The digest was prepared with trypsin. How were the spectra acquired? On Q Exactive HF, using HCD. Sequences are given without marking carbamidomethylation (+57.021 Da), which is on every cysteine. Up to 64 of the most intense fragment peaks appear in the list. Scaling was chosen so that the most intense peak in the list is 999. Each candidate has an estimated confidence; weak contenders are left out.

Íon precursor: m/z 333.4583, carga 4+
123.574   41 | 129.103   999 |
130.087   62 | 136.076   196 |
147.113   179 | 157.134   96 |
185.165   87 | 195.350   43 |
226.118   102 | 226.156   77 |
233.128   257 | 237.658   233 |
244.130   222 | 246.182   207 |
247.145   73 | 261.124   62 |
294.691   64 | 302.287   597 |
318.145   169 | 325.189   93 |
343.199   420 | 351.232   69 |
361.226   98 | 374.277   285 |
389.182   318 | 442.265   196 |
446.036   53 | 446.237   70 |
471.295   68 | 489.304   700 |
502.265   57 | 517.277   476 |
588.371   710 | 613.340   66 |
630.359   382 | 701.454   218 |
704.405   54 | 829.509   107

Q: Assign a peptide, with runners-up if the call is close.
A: LKPYGALVDKVK [firm, 99%]

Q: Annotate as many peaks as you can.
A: 147.113 = y1, 246.182 = y2, 374.277 = y3, 489.304 = y4, 588.371 = y5, 294.691 = y5++, 701.454 = y6, 351.232 = y6++, 829.509 = y8, 630.359 = b6, 129.103 = y1-H2O, 130.087 = y1-NH3, 471.295 = y4-H2O, 613.340 = b6-NH3, 226.156 = internal KP, 233.128 = internal PY-CO, 244.130 = internal DK, 261.124 = internal PY, 318.145 = internal PYG, 343.199 = internal VDK, 389.182 = internal PYGA, 442.265 = internal VDKV, 446.237 = internal KPYG, 502.265 = internal PYGAL, 136.076 = imm(Y)